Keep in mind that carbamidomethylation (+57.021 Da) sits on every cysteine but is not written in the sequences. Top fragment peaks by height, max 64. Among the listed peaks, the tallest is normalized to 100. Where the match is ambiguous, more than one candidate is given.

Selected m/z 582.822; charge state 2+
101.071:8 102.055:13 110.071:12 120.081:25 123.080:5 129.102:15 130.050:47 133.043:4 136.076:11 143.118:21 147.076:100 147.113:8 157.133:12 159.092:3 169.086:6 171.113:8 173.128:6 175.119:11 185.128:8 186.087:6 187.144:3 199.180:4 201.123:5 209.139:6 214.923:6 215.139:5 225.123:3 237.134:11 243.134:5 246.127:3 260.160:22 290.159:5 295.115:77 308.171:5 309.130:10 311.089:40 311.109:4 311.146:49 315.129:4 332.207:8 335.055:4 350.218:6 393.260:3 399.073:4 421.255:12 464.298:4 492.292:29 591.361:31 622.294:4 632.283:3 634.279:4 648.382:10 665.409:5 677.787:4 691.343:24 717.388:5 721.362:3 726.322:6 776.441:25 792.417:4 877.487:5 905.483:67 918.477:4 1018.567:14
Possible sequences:
* AIVHAVGQELQ - 0.99
Mods: none; Monoisotopic mass: 1163.6299 Da; Matched intensity: 56%; Cleavages seen: 8 of 10; Source protein: Multifunctional protein CAD (CAD, P27708); Protein positions: 1184-1194; Protein's organism: Homo sapiens; Cleavage: one end was not made by the enzyme; Residues the ladder does not order: A1-I2, V3-H4
Peaks accounted for: immonium Q = 101.071 | immonium E = 102.055 | immonium H = 110.071 | y1-NH3 = 130.050 | AV-CO internal = 143.118 | y1 = 147.076 | a2 = 157.133 | AV internal = 171.113 | b2 = 185.128 | GQ internal = 186.087 | VH-CO internal = 209.139 | VH internal = 237.134 | y2-NH3 = 243.134 | y2 = 260.160 | VHA internal = 308.171 | GQE internal = 315.129 | IVH internal = 350.218 | a4 = 393.260 | b4 = 421.255 | a5 = 464.298 | b5 = 492.292 | b6 = 591.361 | b7 = 648.382 | b8 = 776.441 | a9 = 877.487 | b9 = 905.483 | b10 = 1018.567

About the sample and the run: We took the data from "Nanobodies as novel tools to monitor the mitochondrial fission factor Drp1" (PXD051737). Source organism: Homo sapiens. Sample details: strain: U2OS; material: cell lysate pull-down (bound fraction); extract: nanotrap immunoprecipitation. Cleavage enzyme: trypsin. The spectra were recorded on Q Exactive HF. Fragments with a clear isotope pattern were recalculated as singly charged ions.